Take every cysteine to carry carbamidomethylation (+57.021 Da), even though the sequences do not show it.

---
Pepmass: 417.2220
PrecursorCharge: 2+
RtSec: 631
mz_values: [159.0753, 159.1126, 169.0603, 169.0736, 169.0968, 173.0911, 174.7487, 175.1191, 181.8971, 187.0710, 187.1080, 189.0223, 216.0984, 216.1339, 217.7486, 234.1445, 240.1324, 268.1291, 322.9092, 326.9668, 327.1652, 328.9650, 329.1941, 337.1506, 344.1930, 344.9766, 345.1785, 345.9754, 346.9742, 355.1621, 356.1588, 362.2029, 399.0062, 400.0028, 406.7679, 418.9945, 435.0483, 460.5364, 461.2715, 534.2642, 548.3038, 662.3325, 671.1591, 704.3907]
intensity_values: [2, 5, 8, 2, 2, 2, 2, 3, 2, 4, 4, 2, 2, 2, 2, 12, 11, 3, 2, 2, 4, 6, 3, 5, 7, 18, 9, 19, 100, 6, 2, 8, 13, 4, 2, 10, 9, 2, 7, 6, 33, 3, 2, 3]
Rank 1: EGVSVQSK, secure
PTMs: none
Theoretical neutral mass: 832.4290 Da
Precursor mass error: +0.5 ppm
Backbone bonds with an ion: 6 of 7
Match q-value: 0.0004
Order taken from the database: S7-K8
Interpreted peaks: a2 = 159.0753, b2-H2O = 169.0603, b2 = 187.0710, y2-H2O = 216.1339, y2 = 234.1445, b3-H2O = 268.1291, y3-H2O = 344.1930, y3-NH3 = 345.1785, b4-H2O = 355.1621, y3 = 362.2029, y4 = 461.2715, y5 = 548.3038, y7 = 704.3907

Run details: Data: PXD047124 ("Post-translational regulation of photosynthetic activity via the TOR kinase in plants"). Derived from Nicotiana benthamiana. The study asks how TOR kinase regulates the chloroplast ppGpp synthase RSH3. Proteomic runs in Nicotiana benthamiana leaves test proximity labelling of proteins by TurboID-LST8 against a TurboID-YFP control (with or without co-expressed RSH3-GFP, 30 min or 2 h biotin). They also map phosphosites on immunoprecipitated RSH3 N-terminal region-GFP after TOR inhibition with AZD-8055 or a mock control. Experimental condition: material: leaf; treatment: biotin labelling; time: 30 min; extract: streptavidin enrichment of biotinylated proteins. Protease used: trypsin. Fragmentation was carried out by HCD, with Q Exactive as the instrument.